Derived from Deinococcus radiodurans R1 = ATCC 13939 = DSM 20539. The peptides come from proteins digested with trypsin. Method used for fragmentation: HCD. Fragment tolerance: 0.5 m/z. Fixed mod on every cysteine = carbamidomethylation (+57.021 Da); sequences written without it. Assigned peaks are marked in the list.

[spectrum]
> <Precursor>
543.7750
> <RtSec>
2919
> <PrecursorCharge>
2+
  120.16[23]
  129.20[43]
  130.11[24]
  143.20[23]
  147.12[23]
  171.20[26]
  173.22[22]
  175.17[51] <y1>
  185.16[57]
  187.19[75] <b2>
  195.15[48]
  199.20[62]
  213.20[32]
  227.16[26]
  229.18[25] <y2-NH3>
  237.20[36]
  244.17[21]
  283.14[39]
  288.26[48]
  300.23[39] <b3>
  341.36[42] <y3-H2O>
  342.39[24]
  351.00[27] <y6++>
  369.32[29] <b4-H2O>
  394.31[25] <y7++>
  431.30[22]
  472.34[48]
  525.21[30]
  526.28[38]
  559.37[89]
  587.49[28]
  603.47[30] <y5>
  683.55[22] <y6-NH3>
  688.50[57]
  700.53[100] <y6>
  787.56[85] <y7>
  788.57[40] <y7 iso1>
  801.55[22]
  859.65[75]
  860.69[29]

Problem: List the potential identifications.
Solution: {"EGLSPDEIAR": 0.90}

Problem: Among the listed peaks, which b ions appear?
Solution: b2 and b3.